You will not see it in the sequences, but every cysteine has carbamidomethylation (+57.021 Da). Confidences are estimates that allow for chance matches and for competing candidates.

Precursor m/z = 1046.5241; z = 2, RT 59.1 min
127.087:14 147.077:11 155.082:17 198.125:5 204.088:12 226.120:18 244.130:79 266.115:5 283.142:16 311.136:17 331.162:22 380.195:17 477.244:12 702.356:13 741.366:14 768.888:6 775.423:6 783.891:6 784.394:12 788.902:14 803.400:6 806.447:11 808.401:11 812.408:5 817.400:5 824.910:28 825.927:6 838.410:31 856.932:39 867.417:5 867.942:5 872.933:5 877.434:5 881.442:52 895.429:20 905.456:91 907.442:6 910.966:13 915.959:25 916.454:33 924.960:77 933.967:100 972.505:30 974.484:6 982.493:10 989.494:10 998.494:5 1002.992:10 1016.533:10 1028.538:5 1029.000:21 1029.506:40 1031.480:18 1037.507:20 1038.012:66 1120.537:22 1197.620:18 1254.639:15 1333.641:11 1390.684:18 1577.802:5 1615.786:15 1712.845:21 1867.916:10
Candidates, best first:
  PQGPPPQGGRPQGPPQGQSPQ (high, 99%)
Precursor mass error: +4.3 ppm | Bonds covered: 15 of 20 | Source protein: Salivary acidic proline-rich phosphoprotein 1/2 (PRH1, P02810) | Position in protein: 146-166 | Species: Homo sapiens | Precursor neutral mass: 2091.034 Da | Order not fixed by the main ion series: P1-Q2, P6-Q7, G9-R10, P11-Q12, P15-Q16
Fragment annotation:
mz,ion
147.077,y1
244.130,y2
331.162,y3
741.366,y7
838.410,y8
895.429,y9
1120.537,y11
1333.641,y13
1390.684,y14
1615.786,y16
808.401,y16 2+
1712.845,y17
856.932,y17 2+
905.456,y18 2+
933.967,y19 2+
226.120,b2
283.142,b3
380.195,b4
477.244,b5
702.356,b7
972.505,b10
1197.620,b12
1254.639,b13
788.902,b16 2+
817.400,b17 2+
881.442,b18 2+
924.960,b19 2+
989.494,y20-NH3 2+
266.115,b3-NH3
872.933,b18-NH3 2+
915.959,b19-H2O 2+
916.454,b19-NH3 2+
198.125,a2
1037.507,precursor-H2O 2+
1038.012,precursor-NH3 2+
127.087,internal GP-CO
155.082,internal GP

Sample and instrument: The sample under study is from Homo sapiens. Conditions of this sample: material: colorectal tissue, microdissected cells (FFPE); clinical group: cancer. The technique used to fragment the peptides was HCD.